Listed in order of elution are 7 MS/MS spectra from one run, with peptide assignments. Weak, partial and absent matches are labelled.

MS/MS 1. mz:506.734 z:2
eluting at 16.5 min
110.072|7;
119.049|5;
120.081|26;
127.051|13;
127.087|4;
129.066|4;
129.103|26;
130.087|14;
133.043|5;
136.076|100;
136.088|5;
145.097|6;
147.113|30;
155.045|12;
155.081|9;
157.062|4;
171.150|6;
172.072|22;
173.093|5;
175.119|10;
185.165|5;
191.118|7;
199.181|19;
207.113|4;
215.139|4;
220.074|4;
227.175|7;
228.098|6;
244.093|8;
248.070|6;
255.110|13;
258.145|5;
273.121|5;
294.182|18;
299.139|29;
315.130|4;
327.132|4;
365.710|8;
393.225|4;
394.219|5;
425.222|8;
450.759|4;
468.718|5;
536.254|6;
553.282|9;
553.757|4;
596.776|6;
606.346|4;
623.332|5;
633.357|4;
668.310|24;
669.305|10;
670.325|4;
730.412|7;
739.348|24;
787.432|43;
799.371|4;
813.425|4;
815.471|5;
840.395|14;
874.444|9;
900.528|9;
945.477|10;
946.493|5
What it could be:
- GNTADQMFK as its M+1 isotope, 0.99
Modifications: none
Matched intensity: 37%
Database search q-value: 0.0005
What each peak is:
110.072|7 [?];
119.049|5 [?];
120.081|26 [imm(F)];
127.051|13 [?];
127.087|4 [?];
129.066|4 [?];
129.103|26 [y1-18];
130.087|14 [y1-17];
133.043|5 [?];
136.076|100 [?];
136.088|5 [?];
145.097|6 [?];
147.113|30 [y1];
155.045|12 [b2-17];
155.081|9 [?];
157.062|4 [?];
171.150|6 [?];
172.072|22 [b2];
173.093|5 [?];
175.119|10 [?];
185.165|5 [?];
191.118|7 [?];
199.181|19 [?];
207.113|4 [?];
215.139|4 [?];
220.074|4 [?];
227.175|7 [?];
228.098|6 [?];
244.093|8 [?];
248.070|6 [?];
255.110|13 [b3-18];
258.145|5 [?];
273.121|5 [b3];
294.182|18 [y2];
299.139|29 [?];
315.130|4 [int(ADQ)];
327.132|4 [b4-17];
365.710|8 [?];
393.225|4 [?];
394.219|5 [?];
425.222|8 [y3];
450.759|4 [?];
468.718|5 [y8-18^2];
536.254|6 [y4-17];
553.282|9 [y4];
553.757|4 [?];
596.776|6 [?];
606.346|4 [?];
623.332|5 [?];
633.357|4 [?];
668.310|24 [y5];
669.305|10 [?];
670.325|4 [?];
730.412|7 [?];
739.348|24 [y6];
787.432|43 [?];
799.371|4 [?];
813.425|4 [?];
815.471|5 [?];
840.395|14 [y7];
874.444|9 [?];
900.528|9 [?];
945.477|10 [?];
946.493|5 [?]

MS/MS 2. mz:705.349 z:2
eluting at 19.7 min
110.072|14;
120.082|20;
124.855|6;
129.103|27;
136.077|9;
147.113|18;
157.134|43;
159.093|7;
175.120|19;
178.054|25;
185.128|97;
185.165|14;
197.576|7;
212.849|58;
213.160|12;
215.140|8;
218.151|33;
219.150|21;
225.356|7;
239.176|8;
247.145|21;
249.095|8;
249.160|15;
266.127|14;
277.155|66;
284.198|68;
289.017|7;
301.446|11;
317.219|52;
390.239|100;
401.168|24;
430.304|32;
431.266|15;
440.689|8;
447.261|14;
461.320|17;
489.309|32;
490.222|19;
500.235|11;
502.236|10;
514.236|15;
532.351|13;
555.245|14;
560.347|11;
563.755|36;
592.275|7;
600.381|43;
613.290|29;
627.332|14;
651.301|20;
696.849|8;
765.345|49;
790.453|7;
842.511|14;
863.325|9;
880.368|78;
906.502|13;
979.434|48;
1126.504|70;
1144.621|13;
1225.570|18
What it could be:
- ALVFVDNHD[Dehydrated]NQR, 0.85
- something else, 0.15
Modifications: dehydration on D9
Matched intensity: 49%
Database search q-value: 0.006
What each peak is:
110.072|14 [imm(H)];
120.082|20 [imm(F)];
124.855|6 [?];
129.103|27 [?];
136.077|9 [?];
147.113|18 [?];
157.134|43 [a2];
159.093|7 [?];
175.120|19 [y1];
178.054|25 [?];
185.128|97 [b2];
185.165|14 [int(LV-28)];
197.576|7 [?];
212.849|58 [?];
213.160|12 [int(LV)];
215.140|8 [?];
218.151|33 [?];
219.150|21 [int(VF-28)];
225.356|7 [?];
239.176|8 [?];
247.145|21 [int(VF)];
249.095|8 [?];
249.160|15 [?];
266.127|14 [?];
277.155|66 [?];
284.198|68 [b3];
289.017|7 [?];
301.446|11 [?];
317.219|52 [?];
390.239|100 [?];
401.168|24 [?];
430.304|32 [?];
431.266|15 [b4];
440.689|8 [y7^2];
447.261|14 [?];
461.320|17 [?];
489.309|32 [?];
490.222|19 [y8^2];
500.235|11 [?];
502.236|10 [?];
514.236|15 [y4];
532.351|13 [?];
555.245|14 [y9-17^2];
560.347|11 [?];
563.755|36 [y9^2];
592.275|7 [?];
600.381|43 [?];
613.290|29 [y10^2];
627.332|14 [?];
651.301|20 [y5];
696.849|8 [?];
765.345|49 [y6];
790.453|7 [?];
842.511|14 [?];
863.325|9 [?];
880.368|78 [y7];
906.502|13 [?];
979.434|48 [y8];
1126.504|70 [y9];
1144.621|13 [?];
1225.570|18 [y10]

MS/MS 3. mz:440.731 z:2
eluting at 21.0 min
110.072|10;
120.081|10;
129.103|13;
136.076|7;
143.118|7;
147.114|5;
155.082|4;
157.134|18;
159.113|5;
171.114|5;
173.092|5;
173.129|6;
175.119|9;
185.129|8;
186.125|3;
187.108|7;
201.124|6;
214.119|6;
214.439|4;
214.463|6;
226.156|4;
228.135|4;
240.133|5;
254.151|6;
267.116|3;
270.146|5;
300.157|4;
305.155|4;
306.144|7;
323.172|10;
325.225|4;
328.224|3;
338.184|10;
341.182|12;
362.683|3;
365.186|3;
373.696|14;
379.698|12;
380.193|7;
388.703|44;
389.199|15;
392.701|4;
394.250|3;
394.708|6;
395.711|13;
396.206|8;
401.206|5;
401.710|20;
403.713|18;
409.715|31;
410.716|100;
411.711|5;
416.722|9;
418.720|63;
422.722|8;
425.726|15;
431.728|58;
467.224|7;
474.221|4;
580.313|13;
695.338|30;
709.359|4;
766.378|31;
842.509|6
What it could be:
- LADIEYR as its M+1 isotope, 0.90
Modifications: none
Matched intensity: 18%
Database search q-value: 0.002
What each peak is:
110.072|10 [?];
120.081|10 [?];
129.103|13 [?];
136.076|7 [imm(Y)];
143.118|7 [?];
147.114|5 [?];
155.082|4 [?];
157.134|18 [a2];
159.113|5 [?];
171.114|5 [?];
173.092|5 [?];
173.129|6 [?];
175.119|9 [y1];
185.129|8 [b2];
186.125|3 [?];
187.108|7 [?];
201.124|6 [?];
214.119|6 [?];
214.439|4 [?];
214.463|6 [?];
226.156|4 [?];
228.135|4 [?];
240.133|5 [?];
254.151|6 [?];
267.116|3 [?];
270.146|5 [?];
300.157|4 [b3];
305.155|4 [?];
306.144|7 [?];
323.172|10 [?];
325.225|4 [?];
328.224|3 [?];
338.184|10 [y2];
341.182|12 [?];
362.683|3 [?];
365.186|3 [?];
373.696|14 [?];
379.698|12 [?];
380.193|7 [?];
388.703|44 [?];
389.199|15 [?];
392.701|4 [?];
394.250|3 [?];
394.708|6 [?];
395.711|13 [?];
396.206|8 [?];
401.206|5 [?];
401.710|20 [?];
403.713|18 [?];
409.715|31 [?];
410.716|100 [?];
411.711|5 [?];
416.722|9 [?];
418.720|63 [?];
422.722|8 [?];
425.726|15 [?];
431.728|58 [?];
467.224|7 [y3];
474.221|4 [?];
580.313|13 [y4];
695.338|30 [y5];
709.359|4 [?];
766.378|31 [y6];
842.509|6 [?]

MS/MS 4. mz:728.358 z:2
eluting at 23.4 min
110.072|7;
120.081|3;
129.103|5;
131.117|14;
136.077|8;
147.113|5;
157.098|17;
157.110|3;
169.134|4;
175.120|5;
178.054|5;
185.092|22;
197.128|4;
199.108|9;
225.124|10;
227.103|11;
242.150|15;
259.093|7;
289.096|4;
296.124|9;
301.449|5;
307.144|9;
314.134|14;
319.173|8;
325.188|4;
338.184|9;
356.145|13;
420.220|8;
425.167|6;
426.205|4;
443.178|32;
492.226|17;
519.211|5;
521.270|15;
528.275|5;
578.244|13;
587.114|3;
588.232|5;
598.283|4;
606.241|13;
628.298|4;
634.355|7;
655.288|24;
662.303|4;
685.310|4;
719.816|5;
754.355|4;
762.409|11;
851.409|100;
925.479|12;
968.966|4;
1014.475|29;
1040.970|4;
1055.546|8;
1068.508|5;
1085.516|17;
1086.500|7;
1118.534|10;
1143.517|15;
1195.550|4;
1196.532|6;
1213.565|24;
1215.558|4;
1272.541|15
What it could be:
- LQQC[Carbamidomethyl]YQLTTSGR as its M+1 isotope, 0.99
Modifications: carbamidomethylation on C4
Matched intensity: 25%
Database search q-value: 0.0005
What each peak is:
110.072|7 [?];
120.081|3 [?];
129.103|5 [?];
131.117|14 [?];
136.077|8 [imm(Y)];
147.113|5 [?];
157.098|17 [?];
157.110|3 [y1-18];
169.134|4 [?];
175.120|5 [y1];
178.054|5 [?];
185.092|22 [?];
197.128|4 [?];
199.108|9 [?];
225.124|10 [b2-17];
227.103|11 [?];
242.150|15 [b2];
259.093|7 [?];
289.096|4 [?];
296.124|9 [?];
301.449|5 [?];
307.144|9 [?];
314.134|14 [?];
319.173|8 [y3];
325.188|4 [?];
338.184|9 [?];
356.145|13 [?];
420.220|8 [y4];
425.167|6 [?];
426.205|4 [?];
443.178|32 [?];
492.226|17 [?];
519.211|5 [?];
521.270|15 [y5];
528.275|5 [?];
578.244|13 [?];
587.114|3 [?];
588.232|5 [?];
598.283|4 [y10-18^2];
606.241|13 [?];
628.298|4 [?];
634.355|7 [y6];
655.288|24 [?];
662.303|4 [y11-18^2];
685.310|4 [?];
719.816|5 [?];
754.355|4 [?];
762.409|11 [y7];
851.409|100 [?];
925.479|12 [y8];
968.966|4 [?];
1014.475|29 [?];
1040.970|4 [?];
1055.546|8 [?];
1068.508|5 [?];
1085.516|17 [y9];
1086.500|7 [?];
1118.534|10 [b9-18];
1143.517|15 [?];
1195.550|4 [y10-18];
1196.532|6 [y10-17];
1213.565|24 [y10];
1215.558|4 [?];
1272.541|15 [?]

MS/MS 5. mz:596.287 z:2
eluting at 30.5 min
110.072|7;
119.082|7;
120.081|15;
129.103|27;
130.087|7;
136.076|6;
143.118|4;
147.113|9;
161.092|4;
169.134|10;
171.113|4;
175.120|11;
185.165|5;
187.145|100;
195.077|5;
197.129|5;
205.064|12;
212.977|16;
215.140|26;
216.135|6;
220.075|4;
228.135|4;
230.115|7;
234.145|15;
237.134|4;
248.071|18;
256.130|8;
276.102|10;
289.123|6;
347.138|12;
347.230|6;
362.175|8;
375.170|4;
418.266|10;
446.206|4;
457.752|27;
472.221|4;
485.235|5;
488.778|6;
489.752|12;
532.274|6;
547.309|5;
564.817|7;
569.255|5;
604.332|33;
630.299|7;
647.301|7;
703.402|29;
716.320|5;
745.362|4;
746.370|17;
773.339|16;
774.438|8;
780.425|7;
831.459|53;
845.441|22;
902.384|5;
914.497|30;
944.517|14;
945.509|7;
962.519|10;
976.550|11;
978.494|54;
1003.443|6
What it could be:
- SC[Carbamidomethyl]VVVDDIER, 0.90
Modifications: carbamidomethylation on C2
Matched intensity: 14%
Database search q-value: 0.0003
Specificity: one end was not made by the enzyme
What each peak is:
110.072|7 [?];
119.082|7 [?];
120.081|15 [?];
129.103|27 [?];
130.087|7 [?];
136.076|6 [?];
143.118|4 [?];
147.113|9 [?];
161.092|4 [?];
169.134|10 [?];
171.113|4 [?];
175.120|11 [y1];
185.165|5 [?];
187.145|100 [?];
195.077|5 [?];
197.129|5 [?];
205.064|12 [?];
212.977|16 [?];
215.140|26 [?];
216.135|6 [?];
220.075|4 [a2];
228.135|4 [?];
230.115|7 [?];
234.145|15 [?];
237.134|4 [?];
248.071|18 [b2];
256.130|8 [?];
276.102|10 [?];
289.123|6 [?];
347.138|12 [b3];
347.230|6 [?];
362.175|8 [?];
375.170|4 [?];
418.266|10 [?];
446.206|4 [b4];
457.752|27 [?];
472.221|4 [?];
485.235|5 [?];
488.778|6 [?];
489.752|12 [?];
532.274|6 [y4];
547.309|5 [?];
564.817|7 [?];
569.255|5 [?];
604.332|33 [?];
630.299|7 [?];
647.301|7 [y5];
703.402|29 [?];
716.320|5 [?];
745.362|4 [?];
746.370|17 [y6];
773.339|16 [?];
774.438|8 [?];
780.425|7 [?];
831.459|53 [?];
845.441|22 [y7];
902.384|5 [?];
914.497|30 [?];
944.517|14 [y8];
945.509|7 [?];
962.519|10 [?];
976.550|11 [?];
978.494|54 [?];
1003.443|6 [?]

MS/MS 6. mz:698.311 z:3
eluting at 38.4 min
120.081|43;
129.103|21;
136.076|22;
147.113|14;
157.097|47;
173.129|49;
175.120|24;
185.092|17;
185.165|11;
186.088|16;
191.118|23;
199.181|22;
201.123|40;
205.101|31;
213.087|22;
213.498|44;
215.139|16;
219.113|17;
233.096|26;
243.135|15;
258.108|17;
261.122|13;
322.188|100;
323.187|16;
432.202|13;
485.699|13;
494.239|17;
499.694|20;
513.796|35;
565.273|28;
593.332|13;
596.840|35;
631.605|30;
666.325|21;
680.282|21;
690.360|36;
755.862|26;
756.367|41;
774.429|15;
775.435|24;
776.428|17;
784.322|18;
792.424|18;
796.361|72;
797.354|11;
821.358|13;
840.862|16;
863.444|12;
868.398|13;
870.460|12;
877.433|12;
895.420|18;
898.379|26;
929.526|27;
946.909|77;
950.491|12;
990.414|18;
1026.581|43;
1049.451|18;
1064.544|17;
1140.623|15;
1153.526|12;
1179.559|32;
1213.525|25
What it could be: unassigned

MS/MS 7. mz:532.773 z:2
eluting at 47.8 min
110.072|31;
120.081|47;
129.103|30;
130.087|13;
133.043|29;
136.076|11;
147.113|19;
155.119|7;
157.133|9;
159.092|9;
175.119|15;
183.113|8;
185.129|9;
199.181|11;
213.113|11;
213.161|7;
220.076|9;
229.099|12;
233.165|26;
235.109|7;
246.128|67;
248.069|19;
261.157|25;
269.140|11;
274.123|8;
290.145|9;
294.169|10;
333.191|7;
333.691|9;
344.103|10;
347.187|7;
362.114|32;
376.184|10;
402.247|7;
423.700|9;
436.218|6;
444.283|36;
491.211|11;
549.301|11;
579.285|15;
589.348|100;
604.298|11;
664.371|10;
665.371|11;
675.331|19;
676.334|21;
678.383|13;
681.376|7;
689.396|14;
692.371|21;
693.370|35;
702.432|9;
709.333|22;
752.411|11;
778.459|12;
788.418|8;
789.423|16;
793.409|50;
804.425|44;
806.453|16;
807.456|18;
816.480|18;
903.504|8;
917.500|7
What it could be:
- C[Carbamidomethyl]SNIPGLFR as its M+1 isotope, 0.99
Modifications: carbamidomethylation on C1
Matched intensity: 26%
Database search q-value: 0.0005
What each peak is:
110.072|31 [?];
120.081|47 [imm(F)];
129.103|30 [?];
130.087|13 [?];
133.043|29 [a1];
136.076|11 [?];
147.113|19 [?];
155.119|7 [?];
157.133|9 [?];
159.092|9 [?];
175.119|15 [y1];
183.113|8 [?];
185.129|9 [?];
199.181|11 [?];
213.113|11 [?];
213.161|7 [?];
220.076|9 [a2];
229.099|12 [?];
233.165|26 [?];
235.109|7 [?];
246.128|67 [?];
248.069|19 [b2];
261.157|25 [?];
269.140|11 [?];
274.123|8 [?];
290.145|9 [?];
294.169|10 [?];
333.191|7 [?];
333.691|9 [?];
344.103|10 [b3-18];
347.187|7 [?];
362.114|32 [b3];
376.184|10 [?];
402.247|7 [?];
423.700|9 [?];
436.218|6 [?];
444.283|36 [?];
491.211|11 [?];
549.301|11 [?];
579.285|15 [?];
589.348|100 [y5];
604.298|11 [?];
664.371|10 [?];
665.371|11 [?];
675.331|19 [?];
676.334|21 [?];
678.383|13 [?];
681.376|7 [?];
689.396|14 [?];
692.371|21 [?];
693.370|35 [?];
702.432|9 [y6];
709.333|22 [?];
752.411|11 [?];
778.459|12 [?];
788.418|8 [?];
789.423|16 [?];
793.409|50 [?];
804.425|44 [?];
806.453|16 [?];
807.456|18 [?];
816.480|18 [y7];
903.504|8 [y8];
917.500|7 [?]

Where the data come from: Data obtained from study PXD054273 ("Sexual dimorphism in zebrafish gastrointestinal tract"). The sample material stems from Danio rerio. The sample: material: gastrointestinal tract. The enzyme used for digestion was trypsin. Tandem mass spectra were obtained on Q Exactive HF by means of HCD fragmentation.